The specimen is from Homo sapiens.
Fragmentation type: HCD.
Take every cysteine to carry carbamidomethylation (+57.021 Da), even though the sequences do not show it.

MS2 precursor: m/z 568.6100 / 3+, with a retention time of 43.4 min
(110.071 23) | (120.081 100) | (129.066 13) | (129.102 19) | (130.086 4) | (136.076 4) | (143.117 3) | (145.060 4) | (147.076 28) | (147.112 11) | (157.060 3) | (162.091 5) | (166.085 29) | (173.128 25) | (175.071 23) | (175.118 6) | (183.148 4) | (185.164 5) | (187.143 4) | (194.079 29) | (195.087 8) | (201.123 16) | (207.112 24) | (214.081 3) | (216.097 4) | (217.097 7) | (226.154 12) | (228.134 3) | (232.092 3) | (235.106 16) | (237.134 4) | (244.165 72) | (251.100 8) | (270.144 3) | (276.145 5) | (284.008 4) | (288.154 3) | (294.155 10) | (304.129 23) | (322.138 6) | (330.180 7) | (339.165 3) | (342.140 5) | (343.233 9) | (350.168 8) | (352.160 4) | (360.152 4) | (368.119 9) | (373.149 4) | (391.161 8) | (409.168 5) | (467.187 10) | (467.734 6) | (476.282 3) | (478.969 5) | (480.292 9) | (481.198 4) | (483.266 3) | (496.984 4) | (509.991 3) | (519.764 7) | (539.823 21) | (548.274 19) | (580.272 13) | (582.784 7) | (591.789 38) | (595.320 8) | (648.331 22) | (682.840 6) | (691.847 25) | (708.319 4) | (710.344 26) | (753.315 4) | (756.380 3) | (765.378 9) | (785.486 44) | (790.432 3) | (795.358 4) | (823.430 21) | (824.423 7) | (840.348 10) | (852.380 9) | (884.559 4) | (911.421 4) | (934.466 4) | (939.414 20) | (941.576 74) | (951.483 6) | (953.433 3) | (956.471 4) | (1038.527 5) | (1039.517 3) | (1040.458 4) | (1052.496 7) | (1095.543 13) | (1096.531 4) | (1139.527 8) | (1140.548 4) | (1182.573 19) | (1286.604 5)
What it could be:
#1 SSFSLSGSQIDDHVPK (0.99)
Formula: C73H114N20O27; Matched intensity: 62%; Bond coverage: 14 of 15; Source protein: Dihydropyrimidinase-related protein 5 (DPYSL5, Q9BPU6); Location: 531-546; Measured neutral mass: 1702.808 Da; Residues the ladder does not order: none
Labelled peaks:
  120.081 immonium F
  244.165 y2
  591.789 y11^2
  147.076 a2
  710.344 y6
  173.128 int SL-28
  691.847 y13^2
  207.112 int SF-28
  110.071 immonium H
  175.071 b2
  304.129 b3-18
  648.331 y12^2
  823.430 y7
  129.102 y1-18
  548.274 y10^2
  1182.573 y11
  201.123 int SL
  235.106 int SF
  1095.543 y10
  226.154 y2-18
  147.112 y1
  467.187 int DDHV
  343.233 y3
  765.378 y14^2
  368.119 int DDH
  480.292 y4
  595.320 y5
  391.161 b4-18
  519.764 y9^2
  217.097 int SF-18
  582.784 y11-18^2
  682.840 y13-18^2
  467.734 y8-17^2
  322.138 b3
  951.483 y8
  1038.527 y9
  409.168 b4
  352.160 int DHV
  237.134 int HV
  216.097 int SQ
  130.086 y1-17
  360.152 int SGSQ
  934.466 y8-17
  145.060 int SG
  270.144 int SLS-18
  756.380 y14-18^2
  288.154 int SLS
  214.081 int SGS-18
  232.092 int SGS
  157.060 b2-18